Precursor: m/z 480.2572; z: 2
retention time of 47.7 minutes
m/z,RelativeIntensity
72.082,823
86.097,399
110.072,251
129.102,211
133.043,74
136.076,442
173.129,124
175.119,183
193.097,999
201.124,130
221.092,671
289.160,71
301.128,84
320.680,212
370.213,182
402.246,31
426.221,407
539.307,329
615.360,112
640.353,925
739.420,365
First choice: GYVTLHNR, 99%
Monoisotopic mass: 958.4985 Da
Precursor error: +1.4 ppm
Bond coverage: 6 of 7
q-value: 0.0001
Peak annotations: 193.097 -> a2, 640.353 -> y5, 72.082 -> immonium V, 221.092 -> b2, 136.076 -> immonium Y, 426.221 -> y3, 86.097 -> immonium L/I, 739.420 -> y6, 539.307 -> y4, 110.072 -> immonium H, 320.680 -> y5^2, 175.119 -> y1, 370.213 -> y6^2, 201.124 -> internal VT, 173.129 -> internal VT-CO, 289.160 -> y2

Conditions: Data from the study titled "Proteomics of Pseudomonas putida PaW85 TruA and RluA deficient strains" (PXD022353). Material from Pseudomonas putida KT2440 was analysed. Sample conditions: strain: PaW85 (KT2440 isogenic); material: whole cells; genotype: truA deletion; medium: M9 glucose + casamino acids; time: mid-log phase. Enzyme: trypsin. Spectrometer: LTQ Orbitrap XL.